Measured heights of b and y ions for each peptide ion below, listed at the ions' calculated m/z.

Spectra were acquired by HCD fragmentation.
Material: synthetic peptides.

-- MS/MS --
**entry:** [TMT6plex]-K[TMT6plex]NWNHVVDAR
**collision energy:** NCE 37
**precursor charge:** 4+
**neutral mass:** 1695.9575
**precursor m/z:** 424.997
| M/Z | Abundance | ion |
| --- | --- | --- |
| 175.119 | 15 | y1 |
| 246.156 | 100 | y2 |
| 294.218 | 2 | b1++ |
| 348.693 | 1 | y6++ |
| 351.239 | 15 | b2++ |
| 361.183 | 12 | y3 |
| 380.222 | 3 | b5+++ |
| 444.279 | 19 | b3++ |
| 460.251 | 28 | y4 |
| 501.300 | 88 | b4++ |
| 559.320 | 15 | y5 |
| 569.830 | 12 | b5++ |
| 587.428 | 1 | b1 |
| 696.379 | 2 | y6 |
| 701.471 | 2 | b2 |
| 1001.593 | 5 | b4 |

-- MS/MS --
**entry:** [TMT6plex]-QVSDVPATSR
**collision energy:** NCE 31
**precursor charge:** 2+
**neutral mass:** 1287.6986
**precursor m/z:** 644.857
| M/Z | Abundance | ion |
| --- | --- | --- |
| 175.119 | 25 | y1 |
| 262.151 | 3 | y2 |
| 358.229 | 27 | b1 |
| 457.297 | 12 | b2 |
| 531.289 | 14 | y5 |
| 544.329 | 5 | b3 |
| 630.357 | 100 | y6 |
| 659.356 | 89 | b4 |
| 745.384 | 4 | y7 |
| 758.425 | 40 | b5 |
| 832.416 | 19 | y8 |
| 926.514 | 12 | b7 |
| 931.484 | 38 | y9 |
| 1027.562 | 7 | b8 |

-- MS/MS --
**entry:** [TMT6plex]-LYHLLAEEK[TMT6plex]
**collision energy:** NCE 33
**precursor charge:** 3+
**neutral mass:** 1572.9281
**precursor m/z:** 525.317
| M/Z | Abundance | ion |
| --- | --- | --- |
| 322.192 | 100 | b3++ |
| 343.254 | 4 | b1 |
| 376.276 | 20 | y1 |
| 378.734 | 61 | b4++ |
| 409.745 | 1 | y5++ |
| 435.276 | 20 | b5++ |
| 470.795 | 11 | b6++ |
| 505.318 | 28 | y2 |
| 506.318 | 34 | b2 |
| 535.316 | 5 | b7++ |
| 599.837 | 1 | b8++ |
| 616.348 | 6 | y8++ |
| 634.361 | 34 | y3 |
| 643.377 | 66 | b3 |
| 705.398 | 66 | y4 |
| 756.461 | 10 | b4 |
| 818.482 | 30 | y5 |
| 869.545 | 2 | b5 |
| 931.566 | 3 | y6 |

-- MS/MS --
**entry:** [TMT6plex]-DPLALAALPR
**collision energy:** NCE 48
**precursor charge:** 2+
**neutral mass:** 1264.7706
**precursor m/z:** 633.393
| M/Z | Abundance | ion |
| --- | --- | --- |
| 175.119 | 29 | y1 |
| 264.169 | 3 | y5++ |
| 272.172 | 45 | y2 |
| 345.197 | 100 | b1 |
| 385.256 | 7 | y3 |
| 442.250 | 11 | b2 |
| 456.293 | 8 | y4 |
| 527.330 | 20 | y5 |
| 555.334 | 26 | b3 |
| 626.371 | 70 | b4 |
| 640.414 | 6 | y6 |
| 711.451 | 12 | y7 |
| 739.455 | 30 | b5 |
| 810.492 | 20 | b6 |
| 824.535 | 3 | y8 |
| 881.529 | 7 | b7 |
| 921.588 | 46 | y9 |

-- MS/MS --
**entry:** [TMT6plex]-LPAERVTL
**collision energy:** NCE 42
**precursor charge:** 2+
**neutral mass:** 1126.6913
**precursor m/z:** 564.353
| M/Z | Abundance | ion |
| --- | --- | --- |
| 132.102 | 5 | y1 |
| 233.150 | 18 | y2 |
| 343.254 | 100 | b1 |
| 393.229 | 4 | y7++ |
| 398.748 | 39 | b5++ |
| 440.307 | 3 | b2 |
| 448.282 | 3 | b6++ |
| 488.319 | 20 | y4 |
| 498.806 | 4 | b7++ |
| 511.344 | 39 | b3 |
| 617.362 | 2 | y5 |
| 640.387 | 23 | b4 |
| 688.399 | 7 | y6 |
| 785.452 | 94 | y7 |

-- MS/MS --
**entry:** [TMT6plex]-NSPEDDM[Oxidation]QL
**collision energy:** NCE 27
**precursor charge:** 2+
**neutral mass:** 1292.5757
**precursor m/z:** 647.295
| M/Z | Abundance | ion |
| --- | --- | --- |
| 132.102 | 3 | y1 |
| 260.160 | 30 | y2 |
| 344.213 | 11 | b1 |
| 407.196 | 7 | y3 |
| 431.245 | 53 | b2 |
| 657.341 | 60 | b4 |
| 772.367 | 45 | b5 |
| 887.394 | 100 | b6 |
| 1034.430 | 68 | b7 |
| 1162.488 | 9 | b8 |

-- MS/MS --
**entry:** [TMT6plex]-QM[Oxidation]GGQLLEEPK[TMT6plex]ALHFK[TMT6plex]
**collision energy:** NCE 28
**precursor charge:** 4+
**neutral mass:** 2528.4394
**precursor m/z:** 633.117
| M/Z | Abundance | ion |
| --- | --- | --- |
| 330.705 | 28 | y3++ |
| 358.229 | 6 | b1 |
| 376.276 | 25 | y1 |
| 387.247 | 3 | y4++ |
| 433.616 | 25 | y7+++ |
| 476.631 | 9 | y8+++ |
| 505.264 | 6 | b2 |
| 519.645 | 6 | y9+++ |
| 523.344 | 50 | y2 |
| 557.340 | 12 | y10+++ |
| 562.286 | 6 | b3 |
| 595.034 | 6 | y11+++ |
| 601.395 | 9 | y6++ |
| 619.307 | 16 | b4 |
| 649.921 | 100 | y7++ |
| 660.403 | 38 | y3 |
| 669.708 | 6 | b14+++ |
| 714.442 | 34 | y8++ |
| 747.366 | 75 | b5 |
| 773.487 | 6 | y4 |
| 778.964 | 91 | y9++ |
| 835.506 | 53 | y10++ |
| 843.468 | 3 | b11++ |
| 844.524 | 6 | y5 |
| 860.450 | 53 | b6 |
| 878.987 | 12 | b12++ |
| 892.048 | 16 | y11++ |
| 935.529 | 12 | b13++ |
| 973.534 | 6 | b7 |
| 1102.576 | 6 | b8 |
| 1231.619 | 6 | b9 |

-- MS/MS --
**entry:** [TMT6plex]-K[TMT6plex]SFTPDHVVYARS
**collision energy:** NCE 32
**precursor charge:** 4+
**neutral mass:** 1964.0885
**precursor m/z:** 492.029
| M/Z | Abundance | ion |
| --- | --- | --- |
| 316.163 | 1 | y8+++ |
| 333.188 | 3 | y3 |
| 411.268 | 3 | b3++ |
| 416.227 | 5 | y7++ |
| 424.576 | 25 | b7+++ |
| 457.599 | 4 | b8+++ |
| 461.792 | 12 | b4++ |
| 490.622 | 1 | b9+++ |
| 496.251 | 20 | y4 |
| 567.832 | 100 | b6++ |
| 595.320 | 46 | y5 |
| 636.361 | 16 | b7++ |
| 694.388 | 12 | y6 |

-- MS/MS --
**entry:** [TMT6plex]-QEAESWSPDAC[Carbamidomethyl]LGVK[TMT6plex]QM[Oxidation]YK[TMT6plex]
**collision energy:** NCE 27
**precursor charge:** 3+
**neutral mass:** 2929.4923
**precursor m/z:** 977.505
| M/Z | Abundance | ion |
| --- | --- | --- |
| 358.229 | 40 | b1 |
| 376.276 | 20 | y1 |
| 487.271 | 40 | b2 |
| 558.308 | 20 | b3 |
| 664.394 | 20 | y7++ |
| 687.351 | 40 | b4 |
| 774.383 | 20 | b5 |
| 836.470 | 100 | y10++ |
| 942.510 | 40 | y12++ |
| 960.462 | 20 | b6 |
| 986.026 | 40 | y13++ |
| 1047.495 | 40 | b7 |
| 1123.070 | 20 | b16++ |
| 1259.574 | 20 | b9 |

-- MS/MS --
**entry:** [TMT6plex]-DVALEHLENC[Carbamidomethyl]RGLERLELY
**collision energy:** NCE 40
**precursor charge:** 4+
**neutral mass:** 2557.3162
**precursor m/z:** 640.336
| M/Z | Abundance | ion |
| --- | --- | --- |
| 182.081 | 13 | y1 |
| 295.165 | 5 | y2 |
| 345.197 | 26 | b1 |
| 444.266 | 42 | b2 |
| 447.748 | 29 | b6++ |
| 504.290 | 4 | b7++ |
| 515.303 | 100 | b3 |
| 568.811 | 3 | b8++ |
| 574.825 | 1 | y9++ |
| 579.637 | 1 | b13+++ |
| 601.305 | 15 | y14+++ |
| 622.651 | 1 | b14+++ |
| 625.833 | 2 | b9++ |
| 628.387 | 50 | b4 |
| 654.840 | 3 | y10++ |
| 693.393 | 5 | y5 |
| 711.862 | 12 | y11++ |
| 755.393 | 4 | b17+++ |
| 757.429 | 58 | b5 |
| 776.383 | 39 | y12++ |
| 822.436 | 2 | y6 |
| 832.925 | 65 | y13++ |
| 894.488 | 3 | b6 |
| 901.454 | 27 | y14++ |
| 965.976 | 10 | y15++ |
| 992.541 | 8 | y8 |
| 1022.518 | 2 | y16++ |